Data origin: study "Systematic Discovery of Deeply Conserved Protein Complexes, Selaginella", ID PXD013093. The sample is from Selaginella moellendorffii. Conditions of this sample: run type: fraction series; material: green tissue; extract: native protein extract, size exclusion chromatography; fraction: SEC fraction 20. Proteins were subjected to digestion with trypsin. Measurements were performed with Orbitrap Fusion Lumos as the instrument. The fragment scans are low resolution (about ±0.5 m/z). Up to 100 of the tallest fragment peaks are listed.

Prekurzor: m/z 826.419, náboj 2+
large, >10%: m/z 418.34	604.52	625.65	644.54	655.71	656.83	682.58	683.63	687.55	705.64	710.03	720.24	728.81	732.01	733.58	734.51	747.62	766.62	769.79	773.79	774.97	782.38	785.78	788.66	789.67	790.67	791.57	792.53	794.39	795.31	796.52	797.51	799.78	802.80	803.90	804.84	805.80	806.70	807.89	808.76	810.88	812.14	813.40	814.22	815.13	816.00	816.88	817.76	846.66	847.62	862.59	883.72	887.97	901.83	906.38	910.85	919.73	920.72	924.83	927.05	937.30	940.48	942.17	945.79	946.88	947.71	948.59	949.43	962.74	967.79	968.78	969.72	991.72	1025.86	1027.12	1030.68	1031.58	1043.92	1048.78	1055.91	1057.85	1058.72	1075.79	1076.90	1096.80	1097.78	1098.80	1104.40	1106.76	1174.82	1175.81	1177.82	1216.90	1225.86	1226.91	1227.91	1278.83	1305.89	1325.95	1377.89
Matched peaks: y3 (418.34) | y5 (604.52) | b7-H2O (687.55) | b7 (705.64) | y6 (733.58) | y6 M+1 (734.51) | b8 (806.70) | y7 (846.66) | y7 M+1 (847.62) | b9 (919.73) | b9 M+1 (920.72) | y8 (947.71) | y8 M+1 (948.59) | b10-H2O (1030.68) | b10-H2O M+1 (1031.58) | b10 (1048.78) | y9 (1075.79) | y9 M+1 (1076.90) | y10 (1174.82) | y10 M+1 (1175.81)
Top candidate: ATASFVQTLESVQDR [99%]
Modifications: none | Molecular formula: C70H114N20O26 | Calculated mass: 1650.8213 Da | Share of listed intensity explained: 23% | Cleavages seen: 7 of 14